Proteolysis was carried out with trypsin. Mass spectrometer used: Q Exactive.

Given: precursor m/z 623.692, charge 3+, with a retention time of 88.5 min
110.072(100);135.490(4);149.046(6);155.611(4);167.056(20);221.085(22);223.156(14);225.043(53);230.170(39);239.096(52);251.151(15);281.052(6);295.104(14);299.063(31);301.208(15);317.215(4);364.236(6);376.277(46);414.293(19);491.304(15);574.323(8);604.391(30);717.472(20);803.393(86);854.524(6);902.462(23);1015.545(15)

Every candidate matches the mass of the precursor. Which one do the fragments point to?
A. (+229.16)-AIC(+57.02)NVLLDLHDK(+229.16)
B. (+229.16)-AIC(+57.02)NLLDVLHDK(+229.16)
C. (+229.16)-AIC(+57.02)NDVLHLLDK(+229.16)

Best fit: C
In terms of matched b and y ions, the counts are 5 for A, 5 for B and 11 for C.

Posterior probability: 99%
Assigned peaks:
376.277 y1+
491.304 y2+
604.391 y3+
717.472 y4+
854.524 y5+
301.208 b1+
414.293 b2+
574.323 b3+
803.393 b5+
902.462 b6+
1015.545 b7+
223.156 LH-CO internal
251.151 LH internal
364.236 LHL internal
110.072 imm H
230.170 cleaved tag